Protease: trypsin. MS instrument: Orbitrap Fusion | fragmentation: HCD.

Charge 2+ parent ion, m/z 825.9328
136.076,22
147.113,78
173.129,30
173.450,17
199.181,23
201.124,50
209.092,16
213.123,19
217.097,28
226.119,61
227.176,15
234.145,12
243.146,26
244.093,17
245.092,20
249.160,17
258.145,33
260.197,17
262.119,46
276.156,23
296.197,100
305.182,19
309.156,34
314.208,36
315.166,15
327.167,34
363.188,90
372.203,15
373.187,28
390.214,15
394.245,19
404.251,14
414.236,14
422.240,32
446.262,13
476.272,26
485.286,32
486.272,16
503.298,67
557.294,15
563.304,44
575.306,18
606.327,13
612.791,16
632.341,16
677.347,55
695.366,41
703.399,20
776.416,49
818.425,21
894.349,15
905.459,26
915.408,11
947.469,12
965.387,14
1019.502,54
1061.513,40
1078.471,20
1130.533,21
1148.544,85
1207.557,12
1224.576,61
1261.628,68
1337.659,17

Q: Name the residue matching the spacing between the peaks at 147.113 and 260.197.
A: The spacing of 113.084 matches leucine or isoleucine (L/I), whose residue mass is 113.084.

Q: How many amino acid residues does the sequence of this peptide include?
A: Residue count: 14.

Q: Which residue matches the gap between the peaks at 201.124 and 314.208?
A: They sit 113.084 apart, and that matches leucine or isoleucine (L/I) (residue mass 113.084).

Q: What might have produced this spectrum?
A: LSIIYNEDKEDAIK - 99%

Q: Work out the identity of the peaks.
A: 147.11 [y1], 260.20 [y2], 446.26 [y4], 575.31 [y5], 703.40 [y6], 818.43 [y7], 947.47 [y8], 1061.51 [y9], 1224.58 [y10], 612.79 [y10²⁺], 1337.66 [y11], 201.12 [b2], 314.21 [b3], 557.29 [y5-H2O], 1207.56 [y10-NH3], 296.20 [b3-H2O], 173.13 [a2], 136.08 [Y immonium]
Likely interfering peptide: FNKLENEVNSLSEK [z=2] - 262.12 [b2], 276.16 [y2], 363.19 [y3], 390.21 [b3], 476.27 [y4], 503.30 [b4], 563.30 [y5], 632.34 [b5], 677.35 [y6], 776.42 [y7], 905.46 [y8], 1019.50 [y9], 1148.54 [y10], 1261.63 [y11]